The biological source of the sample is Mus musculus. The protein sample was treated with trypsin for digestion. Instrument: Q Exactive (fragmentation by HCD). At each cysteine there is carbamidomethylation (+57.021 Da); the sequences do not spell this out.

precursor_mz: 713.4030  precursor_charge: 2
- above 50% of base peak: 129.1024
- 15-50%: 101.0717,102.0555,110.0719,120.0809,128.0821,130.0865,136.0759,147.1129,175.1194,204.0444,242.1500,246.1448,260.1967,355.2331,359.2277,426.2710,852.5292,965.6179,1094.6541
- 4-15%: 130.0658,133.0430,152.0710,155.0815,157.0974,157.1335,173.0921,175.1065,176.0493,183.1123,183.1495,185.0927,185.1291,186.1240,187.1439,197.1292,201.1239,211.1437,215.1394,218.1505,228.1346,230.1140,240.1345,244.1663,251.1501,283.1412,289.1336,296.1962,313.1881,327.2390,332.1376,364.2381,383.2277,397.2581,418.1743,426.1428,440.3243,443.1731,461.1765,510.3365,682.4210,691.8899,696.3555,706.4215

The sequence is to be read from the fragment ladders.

Taking the precursor at m/z 713.4030 with its charge of 2+, we get a neutral mass of 1424.791 Da.

Reading from the C-terminal end, the y series starts at water plus a proton (19.018):
y1 147.1129: +128.0951 = K
y2 260.1967: +113.0838 = L/I
y3 397.2581: +137.0614 = H
y4 510.3365: +113.0784 = L/I
y6 682.4210: +172.0845 = possibly A + T (order not shown)
y8 852.5292: +170.1082 = possibly A + V, or G + L/I (order not shown)
y9 965.6179: +113.0887 = L/I
y10 1094.6541: +129.0362 = E
Spacing between the final y ion and MH+: 331.14 = an unread stretch

The b-ion series, read from the N-terminus, with a start of 1.007 (one proton):
b1 204.0444: +203.0371 = C(+57.02) with the terminal +43.01
b2 332.1376: +128.0932 = K
b3 461.1765: +129.0389 = E

Sequence with mass gaps: [Carbamyl]-CKEL[170.1082 Da][172.0845 Da]LHLK. I and L are not distinguished.

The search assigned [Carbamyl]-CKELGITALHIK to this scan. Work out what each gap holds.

- GI: calculated 170.106, observed 170.1082
- TA: calculated 172.085, observed 172.0845
Calculated mass 1424.781 Da; observed 1424.791 Da.

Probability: 85%
Annotation: 102.0555 immonium E | 110.0719 immonium H | 129.1024 y1-H2O | 130.0865 y1-NH3 | 133.0430 immonium C(cam) | 147.1129 y1 | 176.0493 a1 | 204.0444 b1 | 260.1967 y2 | 332.1376 b2 | 397.2581 y3 | 443.1731 b3-H2O | 461.1765 b3 | 510.3365 y4 | 682.4210 y6 | 852.5292 y8 | 965.6179 y9 | 1094.6541 y10